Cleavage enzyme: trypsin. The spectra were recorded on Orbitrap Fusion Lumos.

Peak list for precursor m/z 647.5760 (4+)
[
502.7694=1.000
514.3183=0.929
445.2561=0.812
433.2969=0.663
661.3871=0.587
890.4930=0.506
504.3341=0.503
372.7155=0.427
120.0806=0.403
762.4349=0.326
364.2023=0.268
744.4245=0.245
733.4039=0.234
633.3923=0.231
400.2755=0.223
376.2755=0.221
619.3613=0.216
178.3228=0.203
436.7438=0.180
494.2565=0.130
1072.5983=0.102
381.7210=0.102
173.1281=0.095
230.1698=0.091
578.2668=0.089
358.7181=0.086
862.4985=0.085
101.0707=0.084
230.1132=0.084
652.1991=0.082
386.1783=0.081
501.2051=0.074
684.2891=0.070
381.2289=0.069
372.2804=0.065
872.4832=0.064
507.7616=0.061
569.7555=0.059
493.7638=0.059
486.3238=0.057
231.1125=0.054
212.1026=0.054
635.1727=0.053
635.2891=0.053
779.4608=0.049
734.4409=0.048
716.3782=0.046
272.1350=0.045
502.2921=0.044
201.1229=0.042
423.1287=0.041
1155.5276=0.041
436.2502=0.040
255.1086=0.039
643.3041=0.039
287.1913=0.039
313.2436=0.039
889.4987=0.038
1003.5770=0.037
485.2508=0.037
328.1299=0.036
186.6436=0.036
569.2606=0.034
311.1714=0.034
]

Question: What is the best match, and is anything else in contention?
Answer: (+229.16)-GINFTQLSIDNC(+47.98)DRNDAGK(+229.16)
Certainty: 0.90

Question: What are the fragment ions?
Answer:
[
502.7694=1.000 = y7^2+
514.3183=0.929 = b3
445.2561=0.812 = y6^2+
433.2969=0.663 = y2
661.3871=0.587 = b4
890.4930=0.506 = b6
504.3341=0.503 = y3
372.7155=0.427 = ?
120.0806=0.403 = F immonium
762.4349=0.326 = b5
364.2023=0.268 = ?
744.4245=0.245 = b5-18
733.4039=0.234 = y5
633.3923=0.231 = a4
400.2755=0.223 = b2
376.2755=0.221 = y1
619.3613=0.216 = y4
178.3228=0.203 = ?
436.7438=0.180 = y6-17^2+
494.2565=0.130 = y7-17^2+
1072.5983=0.102 = b8-18
381.7210=0.102 = ?
173.1281=0.095 = LS-28 internal
230.1698=0.091 = intact tag
578.2668=0.089 = y8^2+
358.7181=0.086 = ?
862.4985=0.085 = a6
101.0707=0.084 = Q immonium
230.1132=0.084 = TQ internal
652.1991=0.082 = ?
386.1783=0.081 = DRN internal
501.2051=0.074 = DRND internal
684.2891=0.070 = y10-17^2+
381.2289=0.069 = ?
372.2804=0.065 = a2
872.4832=0.064 = b6-18
507.7616=0.061 = ?
569.7555=0.059 = y8-17^2+
493.7638=0.059 = y7-18^2+
486.3238=0.057 = a3
231.1125=0.054 = ?
212.1026=0.054 = TQ-18 internal
635.1727=0.053 = ?
635.2891=0.053 = y9^2+
779.4608=0.049 = ?
734.4409=0.048 = a5
716.3782=0.046 = y5-17
272.1350=0.045 = DR internal
502.2921=0.044 = ?
201.1229=0.042 = LS internal
423.1287=0.041 = C(+47.98)DR internal
1155.5276=0.041 = y8
436.2502=0.040 = y6-18^2+
255.1086=0.039 = ?
643.3041=0.039 = ?
287.1913=0.039 = b1
313.2436=0.039 = ?
889.4987=0.038 = y6
1003.5770=0.037 = b7
485.2508=0.037 = ?
328.1299=0.036 = ?
186.6436=0.036 = ?
569.2606=0.034 = y8-18^2+
311.1714=0.034 = ?
]

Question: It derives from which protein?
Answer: Titin (Ttn, A2ASS6), residues 25863 to 25881.

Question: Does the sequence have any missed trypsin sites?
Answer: Cleavage was missed after R14, for a total of 1.

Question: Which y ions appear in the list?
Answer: y1, y2, y3, y4, y5, y6, y7, y8 and y9.

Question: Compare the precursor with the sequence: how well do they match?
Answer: Calculated m/z: 647.5760; error: 0.0 ppm.